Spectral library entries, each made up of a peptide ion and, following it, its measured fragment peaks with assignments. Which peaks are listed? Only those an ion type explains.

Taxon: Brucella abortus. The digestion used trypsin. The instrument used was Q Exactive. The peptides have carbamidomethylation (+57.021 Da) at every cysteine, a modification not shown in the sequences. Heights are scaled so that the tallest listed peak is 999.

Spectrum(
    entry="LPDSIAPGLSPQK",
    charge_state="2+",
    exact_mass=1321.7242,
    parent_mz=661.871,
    peaks={129.10: (52, "y1-H2O"), 130.09: (49, "y1-NH3"), 147.11: (70, "y1"), 183.15: (122, "a2"), 185.09: (45, "internal SP"), 201.12: (51, "internal SI"), 211.14: (63, "b2"), 213.09: (193, "internal PD"), 226.12: (87, "internal PQ"), 275.17: (23, "y2"), 282.11: (82, "internal PDS-H2O"), 300.12: (200, "internal PDS"), 326.17: (76, "b3"), 355.20: (23, "y3-NH3"), 372.23: (420, "y3"), 385.21: (96, "a4"), 395.19: (185, "b4-H2O"), 413.21: (184, "b4"), 459.26: (134, "y4"), 484.24: (105, "internal PDSIA"), 498.29: (118, "a5"), 508.28: (67, "b5-H2O"), 526.28: (48, "b5"), 569.33: (47, "a6"), 596.32: (52, "y12-H2O 2+"), 597.32: (77, "b6"), 605.33: (153, "y12 2+"), 629.36: (67, "y6"), 708.40: (45, "y7-H2O"), 726.42: (999, "y7"), 779.44: (50, "y8-H2O"), 797.45: (574, "y8"), 910.53: (122, "y9"), 997.57: (201, "y10"), 1112.60: (319, "y11")}
)
Confidence: confident

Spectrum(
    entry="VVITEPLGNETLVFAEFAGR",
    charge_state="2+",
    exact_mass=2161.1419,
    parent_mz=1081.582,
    peaks={171.15: (69, "a2"), 199.14: (313, "b2"), 312.23: (60, "b3"), 395.27: (171, "b4-H2O"), 413.28: (54, "b4"), 450.25: (61, "y4"), 524.31: (68, "b5-H2O"), 650.32: (168, "y6"), 797.40: (303, "y7"), 810.92: (194, "y15 2+"), 811.42: (229, "y15 2+ 13C"), 896.48: (66, "y8"), 1009.54: (58, "y9"), 1110.59: (189, "y10"), 1239.62: (55, "y11"), 1353.68: (58, "y12"), 1410.70: (285, "y13"), 1620.84: (915, "y15"), 1621.84: (999, "y15 13C")}
)
Confidence: confident